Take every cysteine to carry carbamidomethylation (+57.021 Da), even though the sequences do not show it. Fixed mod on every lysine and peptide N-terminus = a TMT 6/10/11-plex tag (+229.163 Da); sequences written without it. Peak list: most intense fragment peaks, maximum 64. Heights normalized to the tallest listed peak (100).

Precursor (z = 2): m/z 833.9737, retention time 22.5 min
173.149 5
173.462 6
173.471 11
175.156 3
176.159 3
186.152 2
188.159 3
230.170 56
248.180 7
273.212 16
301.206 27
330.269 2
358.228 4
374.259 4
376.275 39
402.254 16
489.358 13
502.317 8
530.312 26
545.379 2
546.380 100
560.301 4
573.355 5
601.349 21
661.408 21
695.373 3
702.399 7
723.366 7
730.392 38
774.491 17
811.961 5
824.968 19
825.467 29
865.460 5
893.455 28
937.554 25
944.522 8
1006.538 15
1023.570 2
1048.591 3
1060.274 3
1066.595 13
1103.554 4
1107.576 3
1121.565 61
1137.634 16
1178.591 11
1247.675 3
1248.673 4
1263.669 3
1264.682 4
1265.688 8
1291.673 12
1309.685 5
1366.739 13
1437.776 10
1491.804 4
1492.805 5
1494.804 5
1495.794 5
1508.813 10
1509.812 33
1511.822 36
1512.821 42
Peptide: ATQAEYLDGLK
Match probability: 99%
Not ruled out: none found
PTMs: only the fixed ones; Formula: C69[13C]8H125N15[15N]2O23; Theoretical neutral mass: 1665.9343 Da; Bonds covered: 10 of 10; Measured neutral mass: 1665.933 Da; Residues whose order the peaks leave open: none
Interpreted peaks:
- 230.170: cleaved tag
- 273.212: a1
- 301.206: b1
- 374.259: a2
- 376.275: y1
- 402.254: b2
- 489.358: y2
- 502.317: a3
- 530.312: b3
- 546.380: y3
- 573.355: a4
- 601.349: b4
- 661.408: y4
- 702.399: a5
- 730.392: b5
- 774.491: y5
- 824.968: parent-18^2
- 825.467: parent-17^2
- 865.460: a6
- 893.455: b6
- 937.554: y6
- 1006.538: b7
- 1048.591: y7-18
- 1066.595: y7
- 1103.554: b8-18
- 1121.565: b8
- 1137.634: y8
- 1178.591: b9
- 1247.675: y9-18
- 1248.673: y9-17
- 1263.669: a10
- 1265.688: y9
- 1291.673: b10
- 1366.739: y10

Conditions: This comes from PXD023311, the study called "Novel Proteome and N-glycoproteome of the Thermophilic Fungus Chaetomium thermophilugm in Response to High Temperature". This one is from Thermochaetoides thermophila. Sample details: strain: CGMCC 3.17990; material: mycelium; medium: CCM medium; time: 3 days growth; temperature: 30, 50 and 55 °C mixed in one TMT set; fraction: 16. Enzyme used for proteolysis: trypsin. MS instrument: Q Exactive Plus | fragmentation: HCD.